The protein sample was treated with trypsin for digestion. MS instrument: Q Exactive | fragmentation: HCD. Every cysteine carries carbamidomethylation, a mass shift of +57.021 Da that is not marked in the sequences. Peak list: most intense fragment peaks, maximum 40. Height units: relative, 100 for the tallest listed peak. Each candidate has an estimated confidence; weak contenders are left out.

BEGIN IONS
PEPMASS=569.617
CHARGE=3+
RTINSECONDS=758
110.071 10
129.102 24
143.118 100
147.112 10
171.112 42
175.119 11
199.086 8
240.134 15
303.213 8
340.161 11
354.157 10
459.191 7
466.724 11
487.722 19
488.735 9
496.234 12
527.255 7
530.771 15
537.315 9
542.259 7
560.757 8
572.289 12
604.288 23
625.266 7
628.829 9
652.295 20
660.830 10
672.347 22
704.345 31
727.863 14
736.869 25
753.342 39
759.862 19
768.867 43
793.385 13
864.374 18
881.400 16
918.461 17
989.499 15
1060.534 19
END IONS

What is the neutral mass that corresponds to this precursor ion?
It is 1705.829 Da, since (m/z − 1.00728) × 3 gives that value.

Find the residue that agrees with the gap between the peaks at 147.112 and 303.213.
The two peaks differ by 156.101; this matches arginine (R), residue mass 156.101.

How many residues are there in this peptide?
Its length is 15 residues.

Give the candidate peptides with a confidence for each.
#1 AVESLM[Oxidation]AANEEKDRK	99%

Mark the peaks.
147.112 -> y1 | 303.213 -> y2 | 918.461 -> y7 | 989.499 -> y8 | 1060.534 -> y9 | 530.771 -> y9++ | 604.288 -> y10++ | 660.830 -> y11++ | 704.345 -> y12++ | 768.867 -> y13++ | 171.112 -> b2 | 129.102 -> y1-H2O | 572.289 -> y10-CH4SO++ | 628.829 -> y11-CH4SO++ | 672.347 -> y12-CH4SO++ | 736.869 -> y13-CH4SO++ | 759.862 -> y13-H2O++ | 143.118 -> a2

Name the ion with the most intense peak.
m/z 143.118: a2, the first 2 residues (AV), charge 1+, minus CO.

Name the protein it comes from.
Liprin-beta-1 (PPFIBP1, Q86W92), residues 311 to 325.

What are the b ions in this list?
b2.